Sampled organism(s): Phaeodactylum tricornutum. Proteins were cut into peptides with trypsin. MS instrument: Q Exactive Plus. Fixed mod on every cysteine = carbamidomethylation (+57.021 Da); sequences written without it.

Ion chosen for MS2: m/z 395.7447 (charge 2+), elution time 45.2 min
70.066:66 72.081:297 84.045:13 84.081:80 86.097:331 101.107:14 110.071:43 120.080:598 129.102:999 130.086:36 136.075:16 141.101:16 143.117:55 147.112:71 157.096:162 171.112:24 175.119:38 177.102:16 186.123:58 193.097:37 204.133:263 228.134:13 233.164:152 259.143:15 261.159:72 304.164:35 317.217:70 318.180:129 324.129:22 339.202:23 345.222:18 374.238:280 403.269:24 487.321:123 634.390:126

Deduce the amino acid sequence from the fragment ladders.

The uncharged mass of the precursor at m/z 395.7447 (2+) is 789.475 Da.

The y ions, taken from the C-terminus, build up from water plus a proton (19.018):
y1 147.112: +128.094 = K
y2 204.133: +57.021 = G
y3 317.217: +113.084 = L/I
y4 374.238: +57.021 = G
y5 487.321: +113.083 = L/I
y6 634.390: +147.069 = F
The last y ion falls 156.09 short of MH+, which corresponds to a gap that could be R, or G + V

We read the b series from the N-terminus, starting from a proton (1.007):
b(n) 157.096: +156.089 = a gap that could be R, or G + V
b(n) 304.164: +147.068 = F

Combined: [156.089 Da]FLGLGK. These steps give only the mass of each gap. Any L could be I.

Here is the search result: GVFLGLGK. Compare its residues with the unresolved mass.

- GV: calculated 156.090, observed 156.089
Total: 789.475 Da calculated, 789.475 Da from the precursor.

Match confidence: very strong, 99%
Assigned peaks:
72.081	imm V
84.081	imm K-NH3
86.097	imm L/I
101.107	imm K
120.080	imm F
129.102	a2
130.086	y1-NH3
143.117	LG-CO internal
147.112	y1
157.096	b2
171.112	LG internal
186.123	y2-H2O
204.133	y2
228.134	GLG internal
233.164	FL-CO internal
261.159	FL internal
304.164	b3
317.217	y3
318.180	FLG internal
374.238	y4
487.321	y5
634.390	y6